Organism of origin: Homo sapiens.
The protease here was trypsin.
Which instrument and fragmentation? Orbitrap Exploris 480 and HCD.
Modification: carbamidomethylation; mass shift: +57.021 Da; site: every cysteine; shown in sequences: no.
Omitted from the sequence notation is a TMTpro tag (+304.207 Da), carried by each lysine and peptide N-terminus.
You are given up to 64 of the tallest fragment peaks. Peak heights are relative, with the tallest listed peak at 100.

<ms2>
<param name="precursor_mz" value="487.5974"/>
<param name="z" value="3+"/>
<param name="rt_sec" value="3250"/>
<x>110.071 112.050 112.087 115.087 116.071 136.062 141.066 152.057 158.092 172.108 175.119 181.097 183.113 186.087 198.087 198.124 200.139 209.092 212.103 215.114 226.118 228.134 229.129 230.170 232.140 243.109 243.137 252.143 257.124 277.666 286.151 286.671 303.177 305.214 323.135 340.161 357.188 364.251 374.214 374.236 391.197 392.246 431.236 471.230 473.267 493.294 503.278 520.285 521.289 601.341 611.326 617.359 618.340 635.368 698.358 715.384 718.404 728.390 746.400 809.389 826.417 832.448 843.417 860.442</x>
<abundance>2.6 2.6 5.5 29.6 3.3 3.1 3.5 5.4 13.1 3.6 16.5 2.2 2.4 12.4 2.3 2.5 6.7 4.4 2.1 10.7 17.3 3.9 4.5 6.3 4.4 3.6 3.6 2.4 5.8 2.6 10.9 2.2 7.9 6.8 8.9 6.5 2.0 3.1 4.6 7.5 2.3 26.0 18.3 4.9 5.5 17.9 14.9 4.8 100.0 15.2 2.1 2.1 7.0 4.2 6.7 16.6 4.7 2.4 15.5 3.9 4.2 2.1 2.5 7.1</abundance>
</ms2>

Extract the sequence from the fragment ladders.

Neutral precursor mass: 1459.770 Da, from m/z 487.5974 at charge 3+.

Beginning at water plus a proton (19.018), read the y ions from the C-terminus:
y1 175.119: +156.101 = R
y2 232.140: +57.021 = G
y3 303.177: +71.037 = A
y4 374.214: +71.037 = A
y5 431.236: +57.022 = G
y7 601.341: +170.105 = a gap that could be A + V, or G + L/I
y8 715.384: +114.043 = N
Last y -> MH+ (whole peptide): 745.39 = a gap of unknown composition

b-ion series, N-terminus onward, starting at 1.007 (a proton):
b1 392.246: +391.239 = S with the terminal +304.21
b2 521.289: +129.043 = E
b3 618.340: +97.051 = P
b4 746.400: +128.060 = Q
b5 860.442: +114.042 = N

Combined: SEPQN<gap 170.105>GAAGR. These steps give only the mass of each gap.

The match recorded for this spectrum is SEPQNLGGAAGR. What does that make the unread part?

LG weighs 170.106, for the gap of 170.105.
Its calculated mass is 1459.770 Da, and the precursor gives 1459.770.

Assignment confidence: very strong, 99%
Peak labels: imm. R-NH3 (112.087) | y1-NH3 (158.092) | y1 (175.119) | internal-GGA (186.087) | internal-PQ-CO (198.124) | internal-NL-CO (200.139) | y2-NH3 (215.114) | internal-PQ (226.118) | internal-NL (228.134) | y2 (232.140) | internal-QN (243.109) | internal-GGAA (257.124) | y3-NH3 (286.151) | y3 (303.177) | tag ion (305.214) | internal-PQN (340.161) | y4-NH3 (357.188) | a1 (364.251) | y4 (374.214) | b1 (392.246) | y5 (431.236) | y6-NH3 (471.230) | a2 (493.294) | b2-H2O (503.278) | b2 (521.289) | y7 (601.341) | b3 (618.340) | y8-NH3 (698.358) | y8 (715.384) | a4 (718.404) | b4-H2O (728.390) | b4 (746.400) | y9-NH3 (826.417) | a5 (832.448) | b5-NH3 (843.417) | b5 (860.442)